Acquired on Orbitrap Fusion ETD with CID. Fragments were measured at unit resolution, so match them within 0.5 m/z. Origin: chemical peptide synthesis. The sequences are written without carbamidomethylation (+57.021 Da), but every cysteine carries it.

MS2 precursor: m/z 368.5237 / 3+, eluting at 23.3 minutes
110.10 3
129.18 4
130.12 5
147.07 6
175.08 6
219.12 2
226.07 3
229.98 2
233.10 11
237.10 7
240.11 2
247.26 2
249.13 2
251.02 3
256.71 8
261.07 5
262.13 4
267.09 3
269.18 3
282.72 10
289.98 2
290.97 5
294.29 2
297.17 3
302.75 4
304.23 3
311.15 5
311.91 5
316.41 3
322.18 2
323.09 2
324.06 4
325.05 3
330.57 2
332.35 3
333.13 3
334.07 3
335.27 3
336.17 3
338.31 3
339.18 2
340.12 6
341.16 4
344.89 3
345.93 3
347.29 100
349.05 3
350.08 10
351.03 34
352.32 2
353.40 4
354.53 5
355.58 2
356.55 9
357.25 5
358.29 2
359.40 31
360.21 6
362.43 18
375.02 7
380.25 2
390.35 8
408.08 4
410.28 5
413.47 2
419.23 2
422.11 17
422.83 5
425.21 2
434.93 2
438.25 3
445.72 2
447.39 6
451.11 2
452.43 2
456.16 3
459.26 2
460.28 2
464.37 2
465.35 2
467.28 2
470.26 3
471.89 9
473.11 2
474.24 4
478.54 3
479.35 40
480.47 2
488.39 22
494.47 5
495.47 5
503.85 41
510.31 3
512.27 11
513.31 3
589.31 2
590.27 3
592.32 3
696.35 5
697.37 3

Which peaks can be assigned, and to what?
147.07 (y1), 512.27 (y4), 256.71 (y4++), 696.35 (y6), 503.85 (y8++), 261.07 (b2), 408.08 (b3), 592.32 (b5), 479.35 (b8++), 233.10 (a2 or y6+++), 356.55 (b6-H2O++ or b6-NH3++), 422.11 (y7++ or b7++), 110.10 (imm. H), 513.31 (y4 iso1)

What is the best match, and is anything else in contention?
PYM(+15.99)AIHLDK (high)

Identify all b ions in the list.
b2, b3, b5 and b8.

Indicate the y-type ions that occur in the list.
y1, y4, y6 and y8.

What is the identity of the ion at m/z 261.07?
The ion at m/z 261.07 is b2, corresponding to the first 2 residues (PY), charge 1+.